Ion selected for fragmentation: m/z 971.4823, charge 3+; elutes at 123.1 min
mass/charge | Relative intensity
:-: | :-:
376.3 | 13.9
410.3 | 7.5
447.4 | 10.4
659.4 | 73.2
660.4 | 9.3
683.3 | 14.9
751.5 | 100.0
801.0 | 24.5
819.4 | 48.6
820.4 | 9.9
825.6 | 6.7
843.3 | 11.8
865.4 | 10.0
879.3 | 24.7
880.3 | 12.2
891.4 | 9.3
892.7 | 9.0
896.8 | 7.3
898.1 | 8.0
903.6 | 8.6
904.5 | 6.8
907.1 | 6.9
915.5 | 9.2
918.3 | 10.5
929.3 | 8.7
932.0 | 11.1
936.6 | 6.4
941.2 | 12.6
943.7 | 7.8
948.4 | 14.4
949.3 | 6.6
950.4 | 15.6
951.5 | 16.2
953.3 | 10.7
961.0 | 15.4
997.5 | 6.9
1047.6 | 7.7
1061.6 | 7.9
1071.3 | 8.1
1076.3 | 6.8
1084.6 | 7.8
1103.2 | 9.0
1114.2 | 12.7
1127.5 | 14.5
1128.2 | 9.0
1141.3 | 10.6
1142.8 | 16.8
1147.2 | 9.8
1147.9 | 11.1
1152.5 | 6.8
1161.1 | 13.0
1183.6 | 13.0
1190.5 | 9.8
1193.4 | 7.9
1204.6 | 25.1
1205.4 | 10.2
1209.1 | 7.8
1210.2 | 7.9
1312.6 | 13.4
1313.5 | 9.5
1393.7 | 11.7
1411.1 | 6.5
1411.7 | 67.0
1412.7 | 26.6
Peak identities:
- 376.3: y1
- 410.3: y5^2
- 447.4: y2
- 659.4: y4
- 660.4: y4 M+1
- 751.5: y11^2
- 801.0: y12^2
- 819.4: y5
- 820.4: y5 M+1
- 865.4: y13^2
- 948.4: y6
- 949.3: y6 M+1
- 951.5: b10-H2O
- 1047.6: b20^2
- 1061.6: y7
- 1084.6: b11
- 1114.2: y18^2
- 1127.5: b21^2
- 1142.8: y19^2
- 1183.6: b12
- 1190.5: y8
- 1193.4: y20^2
- 1312.6: b13
- 1313.5: b13 M+1
- 1393.7: b14-H2O
- 1411.7: b14
- 1412.7: b14 M+1
Top candidate: LEGDLTGPSVDVEVPDVELEC(+57.02)PDAK(+229.16) (prob. 99%)
Error: +1.3 ppm
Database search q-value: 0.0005
Protein match: Neuroblast differentiation-associated protein AHNAK (AHNAK, Q09666)
Location: 2142-2166
Organism: Homo sapiens
Precursor neutral mass: 2911.425 Da
Order taken from the database: L1-L5, P8-D11, P15-V17, P22-D23

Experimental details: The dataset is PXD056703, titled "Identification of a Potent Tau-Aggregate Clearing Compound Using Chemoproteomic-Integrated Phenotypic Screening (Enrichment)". Sample organism: Homo sapiens. Sample conditions: strain: SH-SY5Y; material: cell lysate; extract: streptavidin enrichment of probe-labelled proteins. For digestion, trypsin was used. These are CID spectra acquired on Orbitrap Fusion Lumos. Low-resolution MS/MS; allow 0.5 m/z on fragment masses.